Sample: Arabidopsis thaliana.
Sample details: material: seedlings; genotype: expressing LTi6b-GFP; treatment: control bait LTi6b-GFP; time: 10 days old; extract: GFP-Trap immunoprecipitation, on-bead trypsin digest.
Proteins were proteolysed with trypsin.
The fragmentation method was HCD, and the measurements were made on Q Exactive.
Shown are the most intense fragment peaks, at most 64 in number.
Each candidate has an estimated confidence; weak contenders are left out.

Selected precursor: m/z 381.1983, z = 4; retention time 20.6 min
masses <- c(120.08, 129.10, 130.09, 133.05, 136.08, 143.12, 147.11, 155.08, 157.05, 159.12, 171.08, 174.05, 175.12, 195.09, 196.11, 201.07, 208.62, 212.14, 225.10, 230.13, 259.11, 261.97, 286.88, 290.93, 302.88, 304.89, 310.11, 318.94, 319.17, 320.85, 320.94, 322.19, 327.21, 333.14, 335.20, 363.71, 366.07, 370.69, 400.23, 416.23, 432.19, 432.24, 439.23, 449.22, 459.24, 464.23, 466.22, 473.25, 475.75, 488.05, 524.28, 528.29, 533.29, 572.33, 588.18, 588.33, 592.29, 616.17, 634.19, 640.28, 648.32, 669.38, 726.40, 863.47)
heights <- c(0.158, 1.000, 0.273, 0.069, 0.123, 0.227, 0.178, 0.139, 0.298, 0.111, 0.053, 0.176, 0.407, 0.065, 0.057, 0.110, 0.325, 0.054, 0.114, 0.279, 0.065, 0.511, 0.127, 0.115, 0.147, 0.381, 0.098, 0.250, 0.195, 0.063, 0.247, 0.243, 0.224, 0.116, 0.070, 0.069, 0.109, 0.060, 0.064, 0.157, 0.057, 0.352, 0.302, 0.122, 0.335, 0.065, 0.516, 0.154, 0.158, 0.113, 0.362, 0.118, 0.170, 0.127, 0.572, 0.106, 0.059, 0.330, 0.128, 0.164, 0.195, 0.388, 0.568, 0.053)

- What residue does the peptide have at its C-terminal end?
  R, that is, arginine.

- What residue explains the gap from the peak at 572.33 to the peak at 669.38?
  Delta = 97.05; match: proline (P) (residue mass 97.05).

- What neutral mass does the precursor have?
  Mass (neutral) 1520.764 Da, computed as (m/z − 1.00728) × 4.

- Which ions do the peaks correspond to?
  imm(F) at 120.08, y1 at 175.12, y3 2+ at 230.13, y2 at 322.19, y5 2+ at 335.20, y6 2+ at 363.71, y7 2+ at 432.24, y3 at 459.24, y8 2+ at 475.75, y9 2+ at 524.28, y4 at 572.33, y10 2+ at 588.33, b11-NH3 2+ at 592.29, y5 at 669.38, y6 at 726.40, y7 at 863.47

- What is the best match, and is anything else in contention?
  * MNTKPSHGPIHFR - 99%

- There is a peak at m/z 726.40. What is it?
  Peak at m/z 726.40, assigned y6: the last 6 residues (GPIHFR), charge 1+.

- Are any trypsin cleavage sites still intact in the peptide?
  Missed cleavages: none.

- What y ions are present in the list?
  y1, y2, y3, y4, y5, y6, y7, y8, y9 and y10.